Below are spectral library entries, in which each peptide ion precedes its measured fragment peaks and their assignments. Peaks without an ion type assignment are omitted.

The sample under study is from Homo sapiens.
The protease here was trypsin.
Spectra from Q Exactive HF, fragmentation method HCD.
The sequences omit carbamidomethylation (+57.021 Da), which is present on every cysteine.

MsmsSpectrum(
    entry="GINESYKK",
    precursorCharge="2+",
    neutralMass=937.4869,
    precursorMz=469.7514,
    peaks=[(102.05, 60, "imm(E)"), (129.10, 492, "y1-H2O"), (130.09, 200, "y1-NH3"), (136.08, 217, "imm(Y)"), (143.12, 999, "a2"), (147.11, 221, "y1"), (171.11, 159, "b2"), (216.10, 29, "internal-NE-CO"), (244.09, 94, "internal-NE"), (275.21, 94, "y2"), (285.16, 35, "b3"), (292.17, 61, "internal-YK"), (313.11, 58, "internal-NES-H2O"), (331.13, 36, "internal-NES"), (384.70, 63, "y6 2+"), (438.27, 41, "y3"), (525.30, 127, "y4"), (654.35, 75, "y5"), (664.30, 80, "b6"), (751.36, 96, "y6-NH3"), (768.39, 389, "y6")]
)
Assignment confidence: 0.99